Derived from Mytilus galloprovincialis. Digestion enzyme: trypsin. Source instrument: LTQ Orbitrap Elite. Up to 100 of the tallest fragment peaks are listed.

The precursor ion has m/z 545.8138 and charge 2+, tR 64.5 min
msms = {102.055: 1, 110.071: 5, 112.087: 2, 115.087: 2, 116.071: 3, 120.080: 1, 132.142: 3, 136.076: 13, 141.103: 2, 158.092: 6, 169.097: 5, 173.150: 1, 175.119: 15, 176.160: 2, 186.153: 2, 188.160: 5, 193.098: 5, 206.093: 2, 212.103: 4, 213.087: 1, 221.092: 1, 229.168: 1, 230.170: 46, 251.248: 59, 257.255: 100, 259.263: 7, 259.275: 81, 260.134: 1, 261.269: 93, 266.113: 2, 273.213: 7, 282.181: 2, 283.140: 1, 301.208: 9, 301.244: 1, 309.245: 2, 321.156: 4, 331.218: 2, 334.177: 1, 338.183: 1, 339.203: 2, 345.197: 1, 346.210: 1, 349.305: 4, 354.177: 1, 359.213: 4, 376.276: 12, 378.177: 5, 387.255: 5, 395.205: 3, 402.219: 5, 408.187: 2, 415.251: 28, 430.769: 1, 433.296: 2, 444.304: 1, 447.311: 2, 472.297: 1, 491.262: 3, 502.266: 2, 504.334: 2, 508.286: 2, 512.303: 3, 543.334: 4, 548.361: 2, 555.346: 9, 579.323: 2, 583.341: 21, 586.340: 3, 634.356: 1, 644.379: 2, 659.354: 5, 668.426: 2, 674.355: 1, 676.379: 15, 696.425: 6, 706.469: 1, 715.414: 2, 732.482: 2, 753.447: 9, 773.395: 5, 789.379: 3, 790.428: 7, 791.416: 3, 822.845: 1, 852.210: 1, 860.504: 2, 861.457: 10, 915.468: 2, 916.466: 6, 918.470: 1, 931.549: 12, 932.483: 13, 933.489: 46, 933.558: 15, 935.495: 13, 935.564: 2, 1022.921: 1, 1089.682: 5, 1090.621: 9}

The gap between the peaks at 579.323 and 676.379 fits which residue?
The match is proline (P): gap 97.056, residue mass 97.053.

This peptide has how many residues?
The peptide has 8 residues.

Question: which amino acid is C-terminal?
R (arginine).

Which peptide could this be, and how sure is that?
(tmt)-ANPALGYR, probability 0.99

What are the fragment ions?
112.09  Imm-R-NH3
136.08  Imm-Y
158.09  y1-NH3
175.12  y1
230.17  intact tag
273.21  a1
282.18  internal PAL
283.14  internal NPA
301.21  b1
321.16  y2-NH3
334.18  internal LGY
338.18  y2
339.20  internal PALG
378.18  y3-NH3
387.26  a2
395.21  y3
415.25  b2
491.26  y4-NH3
502.27  internal PALGY
508.29  y4
512.30  b3
555.35  a4
579.32  y5
583.34  b4
659.35  y6-NH3
668.43  a5
676.38  y6
696.43  b5
753.45  b6
773.40  y7-NH3
790.43  y7
1090.62  parent

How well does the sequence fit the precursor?
The calculated m/z equals 545.8140; accordingly, the error equals -0.3 ppm.

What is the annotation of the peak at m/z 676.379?
What appears at m/z 676.379 is y6, namely the last 6 residues (PALGYR), charge 1+.